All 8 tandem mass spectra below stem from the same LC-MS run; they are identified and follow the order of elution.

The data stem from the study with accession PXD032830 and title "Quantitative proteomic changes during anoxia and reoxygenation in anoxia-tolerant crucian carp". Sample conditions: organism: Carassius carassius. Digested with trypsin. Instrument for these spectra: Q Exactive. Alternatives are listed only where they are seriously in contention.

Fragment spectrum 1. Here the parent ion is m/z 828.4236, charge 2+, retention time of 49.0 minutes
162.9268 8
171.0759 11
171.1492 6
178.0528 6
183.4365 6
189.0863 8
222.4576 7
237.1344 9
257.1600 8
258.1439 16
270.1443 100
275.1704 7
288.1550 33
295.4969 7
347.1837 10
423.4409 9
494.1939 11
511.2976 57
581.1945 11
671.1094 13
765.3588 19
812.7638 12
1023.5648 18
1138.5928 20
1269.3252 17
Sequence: STVVMDGDQLVHVQK [probable, 90%]
Chemical formula: C70H118N20O24S
Precursor error: -1.3 ppm
Residues whose order the peaks leave open: S1-T2, V4-M5, G7-V11, H12-V13, Q14-K15
Assigned peaks:
- y(2), 275.1704
- y(4), 511.2976
- y(9), 1023.5648
- y(10), 1138.5928
- b(2), 189.0863
- b(3), 288.1550
- y(2)-H2O, 257.1600
- y(2)-NH3, 258.1439
- b(2)-H2O, 171.0759
- b(3)-H2O, 270.1443
- internal VH, 237.1344

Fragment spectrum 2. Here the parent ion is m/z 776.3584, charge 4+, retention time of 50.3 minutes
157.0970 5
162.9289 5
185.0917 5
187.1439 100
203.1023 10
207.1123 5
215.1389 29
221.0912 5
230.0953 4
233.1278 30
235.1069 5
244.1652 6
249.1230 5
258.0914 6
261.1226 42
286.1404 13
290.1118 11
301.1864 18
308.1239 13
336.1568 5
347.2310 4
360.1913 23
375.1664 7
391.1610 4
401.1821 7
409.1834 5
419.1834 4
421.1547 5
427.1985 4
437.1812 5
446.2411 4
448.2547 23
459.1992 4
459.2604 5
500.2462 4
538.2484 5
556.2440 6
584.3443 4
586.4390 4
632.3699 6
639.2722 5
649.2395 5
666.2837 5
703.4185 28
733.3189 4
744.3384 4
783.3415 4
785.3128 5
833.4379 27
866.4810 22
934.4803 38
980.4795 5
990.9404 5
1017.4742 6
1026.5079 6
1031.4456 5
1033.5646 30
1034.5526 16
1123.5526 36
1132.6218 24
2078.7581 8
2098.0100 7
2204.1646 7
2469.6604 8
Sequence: TLSPGSHAEHEGKPYC[Carbamidomethyl]NNPC[Carbamidomethyl]YAALFGPK [probable, 90%]
Chemical formula: C136H200N38O42S2
Precursor error: -2.5 ppm
Residues whose order the peaks leave open: T1-L2, S3-H10, E11-N18, A23-L24, P27-K28
Assigned peaks:
- y(2), 244.1652
- y(3), 301.1864
- y(4), 448.2547
- y(6), 632.3699
- y(7), 703.4185
- y(8), 866.4810
- y(9), 1026.5079
- y(10), 1123.5526
- b(2), 215.1389
- b(10), 1017.4742
- a(2), 187.1439
- internal PYC[Carbamidomethyl], 421.1547
- internal GKPY, 446.2411
- internal PYC[Carbamidomethyl]NN, 649.2395

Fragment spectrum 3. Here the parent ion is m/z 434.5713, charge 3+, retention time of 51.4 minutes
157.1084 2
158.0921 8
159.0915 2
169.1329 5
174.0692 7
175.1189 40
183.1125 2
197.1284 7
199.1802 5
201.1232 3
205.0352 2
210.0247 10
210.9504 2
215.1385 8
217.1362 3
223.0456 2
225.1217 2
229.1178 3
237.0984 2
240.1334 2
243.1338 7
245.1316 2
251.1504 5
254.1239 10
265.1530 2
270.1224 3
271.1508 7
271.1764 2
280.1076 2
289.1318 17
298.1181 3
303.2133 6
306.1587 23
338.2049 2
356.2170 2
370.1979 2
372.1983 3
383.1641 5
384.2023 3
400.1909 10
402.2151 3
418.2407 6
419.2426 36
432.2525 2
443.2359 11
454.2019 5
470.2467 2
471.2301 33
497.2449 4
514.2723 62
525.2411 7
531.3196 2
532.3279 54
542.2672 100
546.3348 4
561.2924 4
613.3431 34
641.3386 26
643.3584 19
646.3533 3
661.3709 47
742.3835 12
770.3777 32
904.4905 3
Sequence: NREAAVELLMR [secure, 99%]
Chemical formula: C54H96N18O17S
Precursor error: -0.1 ppm
Residues whose order the peaks leave open: N1-R2
Assigned peaks:
- y(1), 175.1189
- y(2), 306.1587
- y(3), 419.2426
- y(4), 532.3279
- y(5), 661.3709
- b(2), 271.1508
- b(3), 400.1909
- b(4), 471.2301
- b(5), 542.2672
- b(6), 641.3386
- b(7), 770.3777
- y(1)-H2O, 157.1084
- y(1)-NH3, 158.0921
- y(2)-NH3, 289.1318
- y(3)-NH3, 402.2151
- y(5)-H2O, 643.3584
- b(2)-NH3, 254.1239
- b(3)-NH3, 383.1641
- b(4)-NH3, 454.2019
- b(5)-NH3, 525.2411
- a(3), 372.1983
- a(4), 443.2359
- a(5), 514.2723
- a(6), 613.3431
- a(7), 742.3835
- internal VE-CO, 201.1232
- internal EL-CO, 215.1385
- internal LM-CO, 217.1362
- internal EL-H2O, 225.1217
- internal VE, 229.1178
- internal EL, 243.1338
- internal LM, 245.1316
- internal ELL-H2O, 338.2049
- internal ELL, 356.2170

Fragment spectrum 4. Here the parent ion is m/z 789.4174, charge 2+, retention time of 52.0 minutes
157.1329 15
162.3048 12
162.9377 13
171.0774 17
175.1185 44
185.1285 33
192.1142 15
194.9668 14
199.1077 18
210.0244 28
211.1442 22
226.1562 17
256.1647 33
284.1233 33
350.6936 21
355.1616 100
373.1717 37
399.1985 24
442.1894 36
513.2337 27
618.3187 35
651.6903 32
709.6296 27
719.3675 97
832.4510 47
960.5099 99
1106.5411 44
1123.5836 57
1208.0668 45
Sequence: IAAAQYQLTGSEVAR [secure, 99%]
Chemical formula: C68H112N20O23
Precursor error: -0.4 ppm
Residues whose order the peaks leave open: I1-A2, A4-Q5, G10-A14
Assigned peaks:
- y(1), 175.1185
- y(7), 719.3675
- y(8), 832.4510
- y(10), 1123.5836
- b(2), 185.1285
- b(3), 256.1647
- b(6), 618.3187
- b(9), 960.5099
- y(10)-NH3, 1106.5411
- a(2), 157.1329
- internal GSEV, 373.1717

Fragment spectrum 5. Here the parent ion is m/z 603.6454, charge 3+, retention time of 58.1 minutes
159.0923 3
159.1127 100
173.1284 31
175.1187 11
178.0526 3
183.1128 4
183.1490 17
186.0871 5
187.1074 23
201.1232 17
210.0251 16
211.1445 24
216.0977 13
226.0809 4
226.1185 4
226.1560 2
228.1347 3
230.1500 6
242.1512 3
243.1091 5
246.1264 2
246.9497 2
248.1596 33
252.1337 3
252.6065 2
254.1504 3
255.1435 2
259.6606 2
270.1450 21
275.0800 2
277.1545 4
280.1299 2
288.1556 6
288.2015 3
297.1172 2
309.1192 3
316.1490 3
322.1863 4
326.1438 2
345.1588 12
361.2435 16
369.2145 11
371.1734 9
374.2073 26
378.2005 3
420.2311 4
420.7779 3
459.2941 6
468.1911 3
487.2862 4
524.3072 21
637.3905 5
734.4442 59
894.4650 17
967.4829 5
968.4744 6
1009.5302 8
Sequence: SVTVANQTNC[Carbamidomethyl]PLYITK [secure, 99%]
Chemical formula: C78H129N21O26S
Precursor error: +0.3 ppm
Residues whose order the peaks leave open: S1-V2, V4-N9, T15-K16
Assigned peaks:
- y(2), 248.1596
- y(3), 361.2435
- y(4), 524.3072
- y(5), 637.3905
- y(6), 734.4442
- y(7), 894.4650
- b(2), 187.1074
- b(3), 288.1556
- y(2)-H2O, 230.1500
- b(3)-H2O, 270.1450
- b(4)-H2O, 369.2145
- a(2), 159.1127
- internal VT-CO, 173.1284
- internal VT-H2O, 183.1128
- internal PL-CO, 183.1490
- internal AN, 186.0871
- internal VT, 201.1232
- internal PL, 211.1445
- internal TN, 216.0977
- internal NQ, 243.1091
- internal NC[Carbamidomethyl], 275.0800
- internal LY, 277.1545
- internal C[Carbamidomethyl]PL, 371.1734
- internal PLY, 374.2073
- internal YIT, 378.2005

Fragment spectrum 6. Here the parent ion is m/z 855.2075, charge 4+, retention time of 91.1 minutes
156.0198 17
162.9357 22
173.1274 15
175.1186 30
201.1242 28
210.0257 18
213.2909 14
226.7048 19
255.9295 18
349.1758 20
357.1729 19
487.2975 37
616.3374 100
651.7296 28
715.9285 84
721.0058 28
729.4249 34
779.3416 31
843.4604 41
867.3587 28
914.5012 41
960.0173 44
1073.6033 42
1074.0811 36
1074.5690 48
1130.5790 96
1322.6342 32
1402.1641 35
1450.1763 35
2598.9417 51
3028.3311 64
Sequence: RRPVPLIITPTGEGQSTNIDAASEANLEALQR [probable, 90%]
Chemical formula: C145H245N45O50
Precursor error: -0.1 ppm
Residues whose order the peaks leave open: R1-E13, G14-A22, S23-E24, A29-Q31
Assigned peaks:
- y(1), 175.1186
- y(4), 487.2975
- y(5), 616.3374
- y(6), 729.4249
- y(7), 843.4604
- y(8), 914.5012
- y(10), 1130.5790
- b(13)²⁺, 715.9285

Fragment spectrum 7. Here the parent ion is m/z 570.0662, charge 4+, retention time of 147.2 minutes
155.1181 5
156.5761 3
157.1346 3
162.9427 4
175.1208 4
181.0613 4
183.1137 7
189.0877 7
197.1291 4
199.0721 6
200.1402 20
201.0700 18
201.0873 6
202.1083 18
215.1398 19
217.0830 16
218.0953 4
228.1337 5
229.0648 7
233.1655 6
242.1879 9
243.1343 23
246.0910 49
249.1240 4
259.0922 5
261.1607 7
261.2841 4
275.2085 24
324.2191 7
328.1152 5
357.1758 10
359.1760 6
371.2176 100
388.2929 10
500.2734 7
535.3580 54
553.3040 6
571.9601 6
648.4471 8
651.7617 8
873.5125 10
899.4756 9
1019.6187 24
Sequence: MNLESEIEALKEELIFLKK [probable, 90%]
Chemical formula: C103H173N23O32S
Precursor error: +0.8 ppm
Residues whose order the peaks leave open: M1-N2, E4-K11, E12-L14
Assigned peaks:
- y(2), 275.2085
- y(3), 388.2929
- y(4), 535.3580
- y(5), 648.4471
- y(8), 1019.6187
- b(2), 246.0910
- b(3), 359.1760
- b(2)-NH3, 229.0648
- a(2), 218.0953
- internal NLE, 357.1758
- internal LKEE, 500.2734

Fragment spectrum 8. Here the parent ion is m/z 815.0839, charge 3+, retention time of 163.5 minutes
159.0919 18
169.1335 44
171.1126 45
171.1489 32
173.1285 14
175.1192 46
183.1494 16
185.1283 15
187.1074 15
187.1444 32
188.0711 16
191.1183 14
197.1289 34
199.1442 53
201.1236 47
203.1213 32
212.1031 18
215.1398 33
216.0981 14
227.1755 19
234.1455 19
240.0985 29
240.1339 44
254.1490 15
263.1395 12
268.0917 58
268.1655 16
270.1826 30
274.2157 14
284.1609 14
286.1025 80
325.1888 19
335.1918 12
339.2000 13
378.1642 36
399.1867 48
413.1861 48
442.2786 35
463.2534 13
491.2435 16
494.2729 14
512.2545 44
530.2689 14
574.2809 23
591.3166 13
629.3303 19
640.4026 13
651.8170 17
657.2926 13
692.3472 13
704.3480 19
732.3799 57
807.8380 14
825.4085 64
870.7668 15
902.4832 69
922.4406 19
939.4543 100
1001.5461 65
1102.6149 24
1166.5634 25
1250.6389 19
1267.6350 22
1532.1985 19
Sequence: DSTIAVVVYDITNLNSFQQTSK [probable, 90%]
Chemical formula: C107H171N27O38
Precursor error: +0.8 ppm
Residues whose order the peaks leave open: D1-I11, N13-L14, S16-F17, S21-K22
Assigned peaks:
- y(2), 234.1455
- y(3), 335.1918
- y(4), 463.2534
- y(5), 591.3166
- y(7), 825.4085
- y(8), 939.4543
- y(10), 1166.5634
- y(11), 1267.6350
- y(3)-H2O²⁺, 159.0919
- y(5)-NH3, 574.2809
- y(8)-NH3, 922.4406
- b(3)-H2O, 286.1025
- b(4)-H2O, 399.1867
- internal AVV, 270.1826
- internal VYD, 378.1642